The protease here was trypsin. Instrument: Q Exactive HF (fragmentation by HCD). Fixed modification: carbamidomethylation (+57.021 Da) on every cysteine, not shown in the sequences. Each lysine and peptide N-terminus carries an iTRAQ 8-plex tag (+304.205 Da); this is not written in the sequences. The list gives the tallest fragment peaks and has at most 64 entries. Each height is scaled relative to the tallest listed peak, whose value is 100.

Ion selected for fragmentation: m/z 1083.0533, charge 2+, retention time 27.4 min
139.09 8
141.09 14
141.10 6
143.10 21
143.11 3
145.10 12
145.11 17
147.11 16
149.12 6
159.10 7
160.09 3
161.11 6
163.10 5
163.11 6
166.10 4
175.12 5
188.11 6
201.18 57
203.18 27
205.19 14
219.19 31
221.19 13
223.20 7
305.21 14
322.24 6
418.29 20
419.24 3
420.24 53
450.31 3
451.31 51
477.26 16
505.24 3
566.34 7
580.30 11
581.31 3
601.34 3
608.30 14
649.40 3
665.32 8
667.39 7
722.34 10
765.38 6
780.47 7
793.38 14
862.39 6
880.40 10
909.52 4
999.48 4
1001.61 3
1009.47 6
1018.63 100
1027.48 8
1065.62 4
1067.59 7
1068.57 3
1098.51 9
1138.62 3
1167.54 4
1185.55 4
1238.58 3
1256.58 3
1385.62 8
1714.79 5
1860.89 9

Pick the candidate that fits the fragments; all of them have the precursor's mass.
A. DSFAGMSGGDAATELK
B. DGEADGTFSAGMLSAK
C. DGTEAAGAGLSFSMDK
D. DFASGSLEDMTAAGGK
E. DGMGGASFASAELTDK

E

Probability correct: 99%
Ions assigned: intact tag at 305.21, b1 at 420.24, y1 at 451.31, b2 at 477.26, y2 at 566.34, a3 at 580.30, b3 at 608.30, b4 at 665.32, y3 at 667.39, b5 at 722.34, a6 at 765.38, y4 at 780.47, b6 at 793.38, b7-18 at 862.39, b7 at 880.40, y5 at 909.52, a8 at 999.48, b8-18 at 1009.47, b8 at 1027.48, y7 at 1067.59, b9 at 1098.51, y8 at 1138.62, b10-18 at 1167.54, b10 at 1185.55, b11-18 at 1238.58, b11 at 1256.58, b12 at 1385.62, b15 at 1714.79